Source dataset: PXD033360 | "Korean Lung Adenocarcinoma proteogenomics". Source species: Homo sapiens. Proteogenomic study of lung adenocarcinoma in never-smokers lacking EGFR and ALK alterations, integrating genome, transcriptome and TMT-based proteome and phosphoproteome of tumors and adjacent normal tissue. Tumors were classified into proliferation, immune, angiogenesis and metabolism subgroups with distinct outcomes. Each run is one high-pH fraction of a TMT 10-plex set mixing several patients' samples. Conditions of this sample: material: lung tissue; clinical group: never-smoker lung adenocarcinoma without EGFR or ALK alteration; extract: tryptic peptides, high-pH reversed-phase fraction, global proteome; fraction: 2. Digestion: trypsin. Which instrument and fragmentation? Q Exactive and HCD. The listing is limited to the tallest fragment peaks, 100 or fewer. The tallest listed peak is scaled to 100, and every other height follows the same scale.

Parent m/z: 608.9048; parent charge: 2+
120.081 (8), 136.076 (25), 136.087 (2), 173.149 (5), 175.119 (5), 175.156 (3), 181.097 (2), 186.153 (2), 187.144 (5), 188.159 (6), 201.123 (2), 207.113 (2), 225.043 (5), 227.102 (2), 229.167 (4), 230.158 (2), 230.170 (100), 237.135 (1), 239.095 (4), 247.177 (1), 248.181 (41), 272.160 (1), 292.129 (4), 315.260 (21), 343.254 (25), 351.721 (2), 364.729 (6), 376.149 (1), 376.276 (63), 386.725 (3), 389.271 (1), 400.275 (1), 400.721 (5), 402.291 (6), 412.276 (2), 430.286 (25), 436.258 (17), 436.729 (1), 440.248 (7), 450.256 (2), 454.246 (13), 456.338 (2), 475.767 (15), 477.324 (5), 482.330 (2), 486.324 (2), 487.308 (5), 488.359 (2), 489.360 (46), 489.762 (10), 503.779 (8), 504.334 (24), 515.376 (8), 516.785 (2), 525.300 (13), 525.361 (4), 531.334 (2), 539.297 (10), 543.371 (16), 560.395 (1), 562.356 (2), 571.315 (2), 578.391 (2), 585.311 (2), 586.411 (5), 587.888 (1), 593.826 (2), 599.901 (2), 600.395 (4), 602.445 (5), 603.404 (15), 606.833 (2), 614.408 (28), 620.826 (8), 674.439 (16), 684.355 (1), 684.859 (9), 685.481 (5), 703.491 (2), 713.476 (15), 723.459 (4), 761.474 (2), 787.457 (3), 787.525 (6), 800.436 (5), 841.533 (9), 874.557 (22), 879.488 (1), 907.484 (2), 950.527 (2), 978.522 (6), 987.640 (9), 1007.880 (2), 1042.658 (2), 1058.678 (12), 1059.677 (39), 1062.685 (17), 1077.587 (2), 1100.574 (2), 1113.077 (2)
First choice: [TMT6plex]-LSLAVQK[TMT6plex], 98%
Error: -0.5 ppm | Matched intensity: 48% | Cleavages seen: 6 of 6 | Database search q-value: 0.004 | From protein: Phospholipid-transporting ATPase ABCA3 (ABCA3, Q99758) | Measured neutral mass: 1215.795 Da | Stretches of unproven order: none
Fragment ions:
  230.17 tag ion
  272.16 int(SLA)
  315.26 a1+
  343.25 b1+
  376.28 y1+
  402.29 a2+
  412.28 b2-H2O+
  430.29 b2+
  486.32 y2-H2O+
  487.31 y2-NH3+
  504.33 y2+
  515.38 a3+
  525.36 b3-H2O+
  543.37 b3+
  586.41 a4+
  599.90 precursor-H2O++
  600.40 precursor-NH3++
  603.40 y3+
  614.41 b4+
  674.44 y4+
  685.48 a5+
  713.48 b5+
  787.53 y5+
  841.53 b6+
  874.56 y6+